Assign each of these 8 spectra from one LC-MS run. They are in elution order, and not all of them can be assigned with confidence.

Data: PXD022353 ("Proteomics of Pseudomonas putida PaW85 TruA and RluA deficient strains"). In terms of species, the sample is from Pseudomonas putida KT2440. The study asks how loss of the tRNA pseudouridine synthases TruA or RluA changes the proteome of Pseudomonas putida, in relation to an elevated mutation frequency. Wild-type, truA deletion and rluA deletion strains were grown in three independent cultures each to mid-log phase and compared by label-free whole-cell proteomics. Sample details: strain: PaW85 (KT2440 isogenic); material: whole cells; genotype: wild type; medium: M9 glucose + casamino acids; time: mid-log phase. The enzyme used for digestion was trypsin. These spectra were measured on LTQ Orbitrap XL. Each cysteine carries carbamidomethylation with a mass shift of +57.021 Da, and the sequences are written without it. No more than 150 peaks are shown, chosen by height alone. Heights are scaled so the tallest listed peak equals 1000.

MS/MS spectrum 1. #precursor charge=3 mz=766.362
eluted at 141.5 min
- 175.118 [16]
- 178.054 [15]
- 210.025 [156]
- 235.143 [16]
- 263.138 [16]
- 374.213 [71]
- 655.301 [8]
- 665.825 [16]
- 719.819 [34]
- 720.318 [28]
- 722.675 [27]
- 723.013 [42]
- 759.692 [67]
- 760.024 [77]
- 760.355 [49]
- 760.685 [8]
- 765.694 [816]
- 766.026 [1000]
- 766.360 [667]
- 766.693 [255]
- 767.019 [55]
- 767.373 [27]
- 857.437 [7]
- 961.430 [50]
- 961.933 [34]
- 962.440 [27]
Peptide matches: {"ERELTIDEAGFEREMDAQR isolated at M+2": 0.60, "something else": 0.40}
Assignments:
y1 175.118
y3 374.213
y11^2+ 655.301
y12^2+ 719.819
y18^3+ 722.675
b7 857.437
b16^2+ 961.430
parent-H2O^3+ 759.692
parent^3+ 765.694
y12^2+ M+1 720.318
y18^3+ M+1 723.013
parent-H2O^3+ M+1 760.024
parent-H2O^3+ M+2 760.355
parent-H2O^3+ M+3 760.685
parent^3+ M+1 766.026
parent^3+ M+2 766.360
parent^3+ M+3 766.693
b16^2+ M+1 961.933
b16^2+ M+2 962.440

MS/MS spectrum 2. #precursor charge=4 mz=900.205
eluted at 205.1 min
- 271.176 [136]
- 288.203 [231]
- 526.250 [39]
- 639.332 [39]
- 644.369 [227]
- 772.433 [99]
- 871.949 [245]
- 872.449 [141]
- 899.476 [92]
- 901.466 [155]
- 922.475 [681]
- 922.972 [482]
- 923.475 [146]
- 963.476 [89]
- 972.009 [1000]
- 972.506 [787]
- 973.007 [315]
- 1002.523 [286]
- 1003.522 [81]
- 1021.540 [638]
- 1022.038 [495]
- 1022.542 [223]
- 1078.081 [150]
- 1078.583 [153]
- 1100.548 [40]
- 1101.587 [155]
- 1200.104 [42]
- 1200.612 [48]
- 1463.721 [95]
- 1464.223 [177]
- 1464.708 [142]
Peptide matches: {"GGAISSVVPMVSHVDHTEHDVDILVTEQGLADLR isolated at M+1": 0.60, "something else": 0.40}
Assignments:
y2 288.203
y6 644.369
y7 772.433
y9 1002.523
y10 1101.587
y26^2+ 1463.721
y2-NH3 271.176
y9 M+1 1003.522
y26^2+ M+1 1464.223

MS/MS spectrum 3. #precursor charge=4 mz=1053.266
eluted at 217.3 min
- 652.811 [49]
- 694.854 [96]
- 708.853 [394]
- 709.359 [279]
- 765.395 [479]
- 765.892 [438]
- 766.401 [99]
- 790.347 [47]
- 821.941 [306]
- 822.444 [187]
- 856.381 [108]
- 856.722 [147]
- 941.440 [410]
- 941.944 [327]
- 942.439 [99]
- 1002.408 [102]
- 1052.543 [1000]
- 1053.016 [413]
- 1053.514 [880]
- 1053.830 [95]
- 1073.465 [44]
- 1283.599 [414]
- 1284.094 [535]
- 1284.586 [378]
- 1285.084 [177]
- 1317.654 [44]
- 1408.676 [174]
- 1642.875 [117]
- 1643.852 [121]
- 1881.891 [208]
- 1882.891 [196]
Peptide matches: {"LQQDTSIHWHGIILPANMDGVPGLSFHGIAPDGMYEYK isolated at M+2": 0.60, "something else": 0.40}
Assignments:
y6 790.347
y9 1073.465
y17 1881.891
y17^2+ 941.440
y24^2+ 1283.599
b12^2+ 708.853
b13^2+ 765.395
b14 1642.875
b14^2+ 821.941
b31-NH3^2+ 1643.852
b12^2+ M+1 709.359
b13^2+ M+1 765.892
b13^2+ M+2 766.401
b14^2+ M+1 822.444
y17^2+ M+1 941.944
y17^2+ M+2 942.439
y24^2+ M+1 1284.094
y24^2+ M+2 1284.586
y24^2+ M+3 1285.084
y17 M+1 1882.891

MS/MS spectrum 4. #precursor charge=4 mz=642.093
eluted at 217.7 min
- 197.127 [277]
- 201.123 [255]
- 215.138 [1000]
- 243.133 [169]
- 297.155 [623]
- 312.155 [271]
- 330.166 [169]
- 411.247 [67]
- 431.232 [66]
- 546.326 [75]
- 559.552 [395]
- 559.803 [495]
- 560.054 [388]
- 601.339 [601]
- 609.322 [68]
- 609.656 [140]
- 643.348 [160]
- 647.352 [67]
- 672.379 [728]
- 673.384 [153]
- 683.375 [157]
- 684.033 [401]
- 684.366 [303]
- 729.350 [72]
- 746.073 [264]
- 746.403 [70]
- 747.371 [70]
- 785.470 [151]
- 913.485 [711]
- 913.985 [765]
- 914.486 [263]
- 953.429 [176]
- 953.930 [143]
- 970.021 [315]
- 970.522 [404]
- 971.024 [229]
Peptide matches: {"ELSPAQISELMHLSDKLAGLNAAR isolated at M+1": 0.85, "something else": 0.15}
Mods: none; Theoretical neutral mass: 2563.3428 Da; Explained intensity: 80%; Protein match: UPF0246 protein PP_1289 (PP_1289, Q88NC3); Residues whose order the peaks leave open: E1-L2, P4-Q6, S8-M11, H12-K16, G19-L20, N21-R24
Assignments:
y4 431.232
y6 601.339
y7 672.379
y8 785.470
y13^2+ 683.375
y17^2+ 913.485
y17^3+ 609.322
y18^2+ 970.021
y21^4+ 559.552
b2 243.133
b3 330.166
b3-H2O 312.155
a2 215.138
int(LS) 201.123
int(PAQ) 297.155
y21^4+ M+1 559.803
y21^4+ M+2 560.054
y17^3+ M+1 609.656
y7 M+1 673.384
y17^2+ M+1 913.985
y17^2+ M+2 914.486
y18^2+ M+1 970.522
y18^2+ M+2 971.024

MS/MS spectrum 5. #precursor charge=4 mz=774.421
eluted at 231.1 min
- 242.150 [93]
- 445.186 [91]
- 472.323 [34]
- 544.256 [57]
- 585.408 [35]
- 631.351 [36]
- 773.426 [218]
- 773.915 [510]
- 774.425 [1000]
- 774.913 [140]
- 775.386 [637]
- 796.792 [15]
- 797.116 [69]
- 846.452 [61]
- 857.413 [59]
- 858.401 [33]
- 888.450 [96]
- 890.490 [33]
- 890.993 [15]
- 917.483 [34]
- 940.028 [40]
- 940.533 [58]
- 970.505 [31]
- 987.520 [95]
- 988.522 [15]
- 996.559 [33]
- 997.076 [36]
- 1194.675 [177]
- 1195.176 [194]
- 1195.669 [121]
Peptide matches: {"LQENGYPDALIVHRLDWETSGIILLAR isolated at M+2": 0.80, "LQEN[+0.9840]GYPDALIVHRLDWETSGIILLAR isolated at M+1": 0.05}
Protein match: Pseudouridine synthase (rluA, A0A140FW29)
Assignments (first sequence):
y4 472.323
y5 585.408
y15^2+ 890.490
y16^2+ 940.028
y17^2+ 996.559
y21^2+ 1194.675
y21^3+ 796.792
b2 242.150
parent^4+ 773.915
y15^2+ M+1 890.993
y16^2+ M+1 940.533
y21^2+ M+1 1195.176
y21^2+ M+2 1195.669

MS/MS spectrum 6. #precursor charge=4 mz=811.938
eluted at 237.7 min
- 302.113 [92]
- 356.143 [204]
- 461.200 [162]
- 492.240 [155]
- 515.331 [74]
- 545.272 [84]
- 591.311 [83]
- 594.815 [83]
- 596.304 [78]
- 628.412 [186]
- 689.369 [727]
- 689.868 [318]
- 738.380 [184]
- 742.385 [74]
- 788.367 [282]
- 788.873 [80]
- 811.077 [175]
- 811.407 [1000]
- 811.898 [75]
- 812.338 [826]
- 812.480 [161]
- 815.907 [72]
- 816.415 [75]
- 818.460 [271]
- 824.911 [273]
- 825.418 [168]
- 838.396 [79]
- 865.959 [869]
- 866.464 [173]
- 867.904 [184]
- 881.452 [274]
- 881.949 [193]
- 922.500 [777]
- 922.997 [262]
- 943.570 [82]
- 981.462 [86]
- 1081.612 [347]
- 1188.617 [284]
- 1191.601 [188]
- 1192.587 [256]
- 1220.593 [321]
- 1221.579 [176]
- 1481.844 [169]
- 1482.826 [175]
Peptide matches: unassigned

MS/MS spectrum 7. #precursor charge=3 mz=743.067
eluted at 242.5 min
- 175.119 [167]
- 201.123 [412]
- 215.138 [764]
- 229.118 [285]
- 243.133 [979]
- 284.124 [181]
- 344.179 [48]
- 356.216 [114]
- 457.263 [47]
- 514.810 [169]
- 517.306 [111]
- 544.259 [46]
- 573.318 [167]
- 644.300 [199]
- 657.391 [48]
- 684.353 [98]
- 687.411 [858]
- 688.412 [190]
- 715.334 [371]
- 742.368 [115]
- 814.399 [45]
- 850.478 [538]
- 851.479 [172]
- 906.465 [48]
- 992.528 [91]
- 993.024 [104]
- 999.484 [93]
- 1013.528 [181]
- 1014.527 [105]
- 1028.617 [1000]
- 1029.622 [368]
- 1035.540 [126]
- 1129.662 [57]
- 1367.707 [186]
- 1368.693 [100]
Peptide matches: {"LETAGVELQHLFMIAPAVMR isolated at M+1": 0.75, "something else": 0.25}
Assignments:
y1 175.119
y5 573.318
y9 1035.540
y18^2+ 992.528
b2 243.133
b3 344.179
a2 215.138
y18^2+ M+1 993.024

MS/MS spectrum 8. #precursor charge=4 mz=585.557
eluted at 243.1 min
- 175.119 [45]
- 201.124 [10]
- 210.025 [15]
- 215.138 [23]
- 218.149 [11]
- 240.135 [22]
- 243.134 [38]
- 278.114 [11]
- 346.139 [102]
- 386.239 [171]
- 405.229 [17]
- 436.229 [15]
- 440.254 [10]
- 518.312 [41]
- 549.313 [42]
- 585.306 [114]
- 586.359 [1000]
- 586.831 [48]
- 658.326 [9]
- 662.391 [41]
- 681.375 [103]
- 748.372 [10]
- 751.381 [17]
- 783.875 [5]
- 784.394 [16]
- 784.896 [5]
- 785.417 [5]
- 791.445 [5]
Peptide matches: {"YNLEGSVVASAQGSALELINFR isolated at M+1": 0.60, "YSLEGSVIATAQGSALELINFR": 0.30}
Assignments (first sequence):
y1 175.119
y3 436.229
y4 549.313
y5 662.391
y6 791.445
b2 278.114
parent^4+ 585.306